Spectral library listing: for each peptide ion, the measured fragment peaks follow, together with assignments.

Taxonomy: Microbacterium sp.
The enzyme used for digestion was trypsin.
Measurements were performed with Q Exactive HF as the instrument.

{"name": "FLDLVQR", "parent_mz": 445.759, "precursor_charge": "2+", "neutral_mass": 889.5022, "x": [70.066,86.097,120.081,175.119,233.165,261.159,286.153,360.029,376.186,402.247,515.330,630.359,743.441], "ab": [7,29,100,12,55,6,4,13,5,5,13,47,7], "ann": ["","immonium L/I","immonium F","y1","a2","b2","y2-17","","b3","y3","y4","y5","y6"]}
Confidence in the match: high, 99%

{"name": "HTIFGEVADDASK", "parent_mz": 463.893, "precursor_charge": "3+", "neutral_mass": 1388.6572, "x": [102.055,110.072,120.081,129.102,130.086,147.113,170.046,183.113,187.072,216.135,234.145,239.114,290.161,302.099,305.181,352.200,359.024,361.027,420.210,431.087,499.266,535.238,538.277,556.292,606.273,667.317,685.333,705.343], "ab": [33,38,32,20,7,11,8,6,33,10,33,41,11,21,13,11,7,36,27,11,11,33,11,11,100,11,46,9], "ann": ["immonium E","immonium H","immonium F","y1-18","y1-17","y1","","","internal-GE","y2-18","y2","b2","","internal-ADD","y3","b3","","","y4","","b4","y5","b5-18","b5","y6","b6-18","b6","y7"]}
Confidence in the match: high, 99%